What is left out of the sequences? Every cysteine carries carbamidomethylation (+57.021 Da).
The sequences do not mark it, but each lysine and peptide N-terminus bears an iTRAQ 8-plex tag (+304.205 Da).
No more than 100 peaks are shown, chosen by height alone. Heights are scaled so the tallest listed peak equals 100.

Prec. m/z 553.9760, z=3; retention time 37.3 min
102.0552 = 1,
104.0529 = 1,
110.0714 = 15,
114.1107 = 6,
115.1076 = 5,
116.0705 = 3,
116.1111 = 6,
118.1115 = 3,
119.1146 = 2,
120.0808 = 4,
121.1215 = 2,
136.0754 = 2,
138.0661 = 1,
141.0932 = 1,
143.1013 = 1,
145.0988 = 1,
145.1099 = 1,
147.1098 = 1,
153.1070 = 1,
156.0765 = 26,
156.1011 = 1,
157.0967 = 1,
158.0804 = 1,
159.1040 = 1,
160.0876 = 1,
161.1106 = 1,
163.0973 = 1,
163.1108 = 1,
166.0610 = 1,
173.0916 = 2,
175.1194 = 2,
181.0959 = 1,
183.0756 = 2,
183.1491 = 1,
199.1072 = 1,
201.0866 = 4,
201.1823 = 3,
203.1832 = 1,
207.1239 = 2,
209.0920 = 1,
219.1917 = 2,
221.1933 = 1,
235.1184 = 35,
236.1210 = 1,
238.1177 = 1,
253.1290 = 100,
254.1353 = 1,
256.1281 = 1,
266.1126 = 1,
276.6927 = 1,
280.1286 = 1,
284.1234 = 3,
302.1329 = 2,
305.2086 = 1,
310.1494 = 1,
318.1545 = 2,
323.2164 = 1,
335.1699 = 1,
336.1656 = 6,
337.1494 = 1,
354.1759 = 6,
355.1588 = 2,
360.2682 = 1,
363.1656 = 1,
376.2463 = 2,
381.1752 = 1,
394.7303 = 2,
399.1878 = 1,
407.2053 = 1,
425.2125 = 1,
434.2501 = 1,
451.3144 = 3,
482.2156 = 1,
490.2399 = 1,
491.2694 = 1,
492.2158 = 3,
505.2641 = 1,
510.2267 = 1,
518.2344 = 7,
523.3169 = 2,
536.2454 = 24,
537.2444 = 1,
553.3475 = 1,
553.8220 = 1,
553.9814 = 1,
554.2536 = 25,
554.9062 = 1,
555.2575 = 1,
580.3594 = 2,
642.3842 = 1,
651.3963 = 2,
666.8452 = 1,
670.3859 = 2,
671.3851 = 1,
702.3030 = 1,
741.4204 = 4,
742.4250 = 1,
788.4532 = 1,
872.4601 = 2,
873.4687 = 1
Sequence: AFFAMHAEK
Chance of being right: 90%
PTMs: only the fixed ones
Elemental formula: C63[13C]14H118N18[15N]2O18S
Precursor error: -0.1 ppm
Cleavages seen: 8 of 8
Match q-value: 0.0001
Protein's organism: Penaeus vannamei
Residues whose order the peaks leave open: none
Interpreted peaks: 110.0714 is imm H; 116.1111 is tag reporter; 114.1107 is tag reporter; 115.1076 is tag reporter; 741.4204 is b(4); 118.1115 is tag reporter; 451.3144 is y(1); 872.4601 is b(5); 651.3963 is y(3); 394.7303 is y(4)(2+); 376.2463 is b(1); 121.1215 is tag reporter; 670.3859 is b(3); 119.1146 is tag reporter; 523.3169 is b(2); 580.3594 is y(2); 305.2086 is whole tag; 742.4250 is b(4) iso1; 102.0552 is imm E; 873.4687 is b(5) iso1; 788.4532 is y(4); 505.2641 is b(6)(2+); 104.0529 is imm M; 671.3851 is b(3) iso1; 642.3842 is a(3)

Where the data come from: This one is from Penaeus vannamei. The sample: material: hepatopancreas; treatment: white spot syndrome virus infection; time: 12 h post infection. Protease for the digest: trypsin. Spectrometer: Q Exactive HF.